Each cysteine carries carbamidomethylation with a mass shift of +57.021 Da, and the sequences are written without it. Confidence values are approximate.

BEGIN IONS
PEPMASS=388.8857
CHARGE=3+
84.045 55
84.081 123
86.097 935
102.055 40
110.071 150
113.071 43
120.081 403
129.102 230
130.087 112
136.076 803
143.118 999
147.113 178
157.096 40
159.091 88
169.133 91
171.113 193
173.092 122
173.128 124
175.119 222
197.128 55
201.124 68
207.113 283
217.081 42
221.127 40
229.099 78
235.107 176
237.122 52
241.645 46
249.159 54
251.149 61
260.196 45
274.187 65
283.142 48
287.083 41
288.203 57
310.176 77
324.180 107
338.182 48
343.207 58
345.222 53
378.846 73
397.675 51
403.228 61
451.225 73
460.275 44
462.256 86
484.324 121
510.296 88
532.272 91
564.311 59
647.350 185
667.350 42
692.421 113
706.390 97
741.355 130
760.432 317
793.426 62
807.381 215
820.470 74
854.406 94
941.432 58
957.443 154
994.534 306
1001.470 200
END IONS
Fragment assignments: 143.118 (a2), 86.097 (immonium L/I), 136.076 (immonium Y), 760.432 (y6), 994.534 (y8), 207.113 (internal AY-CO), 129.102 (y1-H2O), 171.113 (b2), 647.350 (y5), 147.113 (y1), 235.107 (internal AY), 110.071 (immonium H), 173.128 (internal SI-CO), 84.081 (immonium K-NH3), 130.087 (y1-NH3), 324.180 (y5 2+), 510.296 (y4), 462.256 (y7 2+), 310.176 (y2), 201.124 (internal SI), 251.149 (internal LH), 338.182 (internal LHS)
Leading candidate: GLAYLHSIYK
ID confidence: 99%
Alternative assignments: none
Modified residues: none | Calculated mass: 1163.6339 Da | Measured neutral mass: 1163.635 Da

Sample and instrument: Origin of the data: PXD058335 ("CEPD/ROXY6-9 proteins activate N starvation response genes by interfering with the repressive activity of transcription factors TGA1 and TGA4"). The sample was prepared from Arabidopsis thaliana. Sample conditions: strain: Col-0; material: root; treatment: biotin 150 µM, 1 h; extract: streptavidin pull-down of biotinylated proteins. Proteolysis was carried out with trypsin. For these measurements the instrument was Q Exactive HF. The peak lists were processed by MaxQuant, which moves fragments of known charge to their 1+ m/z.